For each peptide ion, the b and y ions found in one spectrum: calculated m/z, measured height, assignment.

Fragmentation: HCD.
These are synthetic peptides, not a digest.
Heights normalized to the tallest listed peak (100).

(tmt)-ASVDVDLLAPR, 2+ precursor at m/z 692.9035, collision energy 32
(175.119;8) [y1+]  (272.172;16) [y2+]  (301.207;21) [b1+]  (343.209;7) [y3+]  (388.239;12) [b2+]
(456.293;4) [y4+]  (487.308;9) [b3+]  (569.377;100) [y5+]  (602.335;48) [b4+]  (701.403;6) [b5+]
(783.472;35) [y7+]  (816.430;86) [b6+]  (898.499;7) [y8+]  (929.514;23) [b7+]  (997.568;5) [y9+]
(1042.598;14) [b8+]  (1084.600;15) [y10+]  (1113.635;15) [b9+]

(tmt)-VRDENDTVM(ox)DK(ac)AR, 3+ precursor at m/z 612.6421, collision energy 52
(175.119;100) [y1+]  (243.174;12) [b2++]  (246.156;17) [y2+]  (300.687;45) [b3++]  (329.239;33) [b1+]
(365.208;18) [b4++]  (416.262;80) [y3+]  (422.230;23) [b5++]  (479.743;99) [b6++]  (485.340;3) [b2+]
(530.267;13) [b7++]  (531.289;21) [y4+]  (579.801;2) [b8++]  (600.367;6) [b3+]  (729.409;6) [b4+]
(843.452;6) [b5+]  (958.479;14) [b6+]  (1059.527;2) [b7+]

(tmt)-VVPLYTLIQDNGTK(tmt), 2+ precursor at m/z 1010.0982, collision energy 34
(329.239;71) [b1+]  (376.276;12) [y1+]  (428.307;100) [b2+]  (477.323;4) [y2+]  (525.360;2) [b3+]
(534.345;9) [y3+]  (638.444;10) [b4+]  (648.388;27) [y4+]  (763.415;9) [y5+]  (796.448;3) [y12++]
(801.507;7) [b5+]  (845.982;1) [y13++]  (891.473;14) [y6+]  (902.555;5) [b6+]  (1004.557;10) [y7+]
(1015.639;6) [b7+]  (1117.641;6) [y8+]  (1128.723;5) [b8+]  (1218.689;8) [y9+]  (1256.782;2) [b9+]
(1371.808;4) [b10+]  (1381.752;5) [y10+]  (1494.837;1) [y11+]  (1591.889;20) [y12+]  (1690.958;4) [y13+]

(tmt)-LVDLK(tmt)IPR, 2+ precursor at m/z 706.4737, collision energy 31
(175.119;9) [y1+]  (272.172;24) [y2+]  (343.254;37) [b1+]  (371.760;1) [y4++]  (385.256;5) [y3+]
(428.303;60) [y5++]  (442.323;17) [b2+]  (485.816;5) [y6++]  (514.349;6) [b5++]  (535.350;4) [y7++]
(557.350;97) [b3+]  (570.891;21) [b6++]  (619.418;9) [b7++]  (670.434;7) [b4+]  (742.514;8) [y4+]
(855.598;100) [y5+]  (970.625;24) [y6+]  (1027.692;11) [b5+]  (1069.693;41) [y7+]  (1140.776;17) [b6+]

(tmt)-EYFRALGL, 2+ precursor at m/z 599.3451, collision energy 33
(132.102;24) [y1+]  (189.123;67) [y2+]  (302.207;19) [y3+]  (359.213;60) [b1+]  (373.245;5) [y4+]
(413.226;100) [b4++]  (448.745;30) [b5++]  (505.287;36) [b6++]  (522.276;59) [b2+]  (529.346;19) [y5+]
(533.798;41) [b7++]  (669.345;30) [b3+]  (676.414;22) [y6+]  (839.477;68) [y7+]

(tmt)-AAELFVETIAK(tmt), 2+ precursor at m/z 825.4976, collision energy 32
(301.207;48) [b1+]  (372.244;39) [b2+]  (376.276;67) [y1+]  (447.313;80) [y2+]  (501.287;100) [b3+]
(560.397;27) [y3+]  (614.371;86) [b4+]  (661.445;56) [y4+]  (761.440;91) [b5+]  (790.487;69) [y5+]
(860.508;58) [b6+]  (889.556;55) [y6+]  (989.551;47) [b7+]  (1036.624;59) [y7+]  (1090.598;31) [b8+]
(1149.708;34) [y8+]  (1203.682;13) [b9+]  (1274.719;21) [b10+]  (1278.751;17) [y9+]  (1349.788;24) [y10+]

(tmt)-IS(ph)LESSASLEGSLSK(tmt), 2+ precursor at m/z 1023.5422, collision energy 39
(343.254;71) [b1+]  (376.276;100) [y1+]  (463.308;61) [y2+]  (510.253;3) [b2+]  (576.392;24) [y3+]
(663.424;16) [y4+]  (720.445;51) [y5+]  (752.379;5) [b4+]  (849.488;24) [y6+]  (1049.604;16) [y8+]
(1120.641;10) [y9+]  (1207.673;10) [y10+]  (1294.705;12) [y11+]  (1423.748;9) [y12+]  (1536.832;4) [y13+]

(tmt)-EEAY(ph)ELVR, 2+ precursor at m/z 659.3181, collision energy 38
(175.119;100) [y1+]  (274.187;18) [y2+]  (359.213;27) [b1+]  (387.271;24) [y3+]  (488.255;21) [b2+]
(516.314;3) [y4+]  (559.292;23) [b3+]  (759.344;3) [y5+]  (802.322;18) [b4+]  (830.381;13) [y6+]
(931.365;47) [b5+]  (959.423;5) [y7+]  (1044.449;28) [b6+]  (1143.517;17) [b7+]